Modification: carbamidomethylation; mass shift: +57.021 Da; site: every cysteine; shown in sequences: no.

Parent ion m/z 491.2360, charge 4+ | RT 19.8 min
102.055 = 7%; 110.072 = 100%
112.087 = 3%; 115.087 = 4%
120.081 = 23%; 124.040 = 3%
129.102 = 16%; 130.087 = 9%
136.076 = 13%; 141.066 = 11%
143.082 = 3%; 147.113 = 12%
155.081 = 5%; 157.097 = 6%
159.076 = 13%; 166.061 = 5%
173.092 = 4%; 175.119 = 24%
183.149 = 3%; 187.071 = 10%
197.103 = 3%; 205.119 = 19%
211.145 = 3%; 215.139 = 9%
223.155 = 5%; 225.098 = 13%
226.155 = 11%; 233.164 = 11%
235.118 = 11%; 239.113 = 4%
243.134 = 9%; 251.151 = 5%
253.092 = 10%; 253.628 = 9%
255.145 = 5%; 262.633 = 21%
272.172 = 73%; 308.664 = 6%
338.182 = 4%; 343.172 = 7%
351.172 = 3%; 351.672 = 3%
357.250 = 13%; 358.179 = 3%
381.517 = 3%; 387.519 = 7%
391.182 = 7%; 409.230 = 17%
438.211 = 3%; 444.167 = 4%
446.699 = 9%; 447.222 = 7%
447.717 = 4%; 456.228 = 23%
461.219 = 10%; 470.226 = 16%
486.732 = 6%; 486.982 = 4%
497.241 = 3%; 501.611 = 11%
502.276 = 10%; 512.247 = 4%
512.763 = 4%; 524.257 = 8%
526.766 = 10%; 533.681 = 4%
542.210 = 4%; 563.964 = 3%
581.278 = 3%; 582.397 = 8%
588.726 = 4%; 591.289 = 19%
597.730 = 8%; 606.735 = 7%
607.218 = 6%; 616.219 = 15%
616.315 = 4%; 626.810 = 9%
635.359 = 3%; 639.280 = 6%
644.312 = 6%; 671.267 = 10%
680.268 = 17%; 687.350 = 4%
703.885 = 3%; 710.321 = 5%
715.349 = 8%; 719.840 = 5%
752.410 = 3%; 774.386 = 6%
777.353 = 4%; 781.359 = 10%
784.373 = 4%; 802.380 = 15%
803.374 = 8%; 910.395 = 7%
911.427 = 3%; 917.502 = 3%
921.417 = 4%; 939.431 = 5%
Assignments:
m/z 102.055: imm E
m/z 110.072: imm H
m/z 112.087: imm R-NH3
m/z 115.087: internal-AA-CO
m/z 120.081: imm F
m/z 143.082: internal-AA
m/z 155.081: internal-PG
m/z 159.076: a2
m/z 175.119: y1
m/z 187.071: b2
m/z 197.103: internal-SH-CO
m/z 205.119: y3++
m/z 215.139: internal-LE-CO
m/z 223.155: internal-HL-CO
m/z 225.098: internal-SH
m/z 235.118: internal-HP
m/z 243.134: internal-LE
m/z 251.151: internal-HL
m/z 253.092: internal-DH
m/z 253.628: y4-H2O++
m/z 255.145: y2-NH3
m/z 262.633: y4++
m/z 272.172: y2
m/z 338.182: internal-SHL
m/z 343.172: b3
m/z 358.179: b7++
m/z 387.519: y10+++
m/z 391.182: y7++
m/z 409.230: y3
m/z 446.699: y8-H2O++
m/z 461.219: b9-H2O++
m/z 470.226: b9++
m/z 486.732: precursor-H2O++++
m/z 486.982: precursor-NH3++++
m/z 497.241: b5
m/z 512.247: y9++
m/z 524.257: y4
m/z 526.766: b10++
m/z 591.289: b11++
m/z 616.315: a6
m/z 626.810: b12++
m/z 639.280: y5
m/z 644.312: b6
m/z 710.321: y6
m/z 715.349: b7
m/z 719.840: b14++
m/z 774.386: a8
m/z 777.353: b15++
m/z 781.359: y7
m/z 784.373: b8-H2O
m/z 802.380: b8
m/z 910.395: y8
Putative peptide: ADRPGFASHLEAADDHPR 0.99
Formula: C83H124N28O28; Calculated monoisotopic mass: 1960.9140 Da; Error: +0.5 ppm; Explained intensity: 65%; Backbone bonds with an ion: 15 of 17; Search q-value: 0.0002; From protein: Integrin beta (ITB1, C0HBK5); Protein's organism: Salmo salar; Precursor neutral mass: 1960.915 Da; Residues whose order the peaks leave open: A1-D2, P4-G5

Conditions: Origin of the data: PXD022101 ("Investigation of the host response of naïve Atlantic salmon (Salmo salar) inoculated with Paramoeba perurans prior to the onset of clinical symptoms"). Sample: Salmo salar. Sample conditions: material: blood serum. Proteins were cut into peptides with trypsin. MS2 spectra: HCD, acquired on Q Exactive.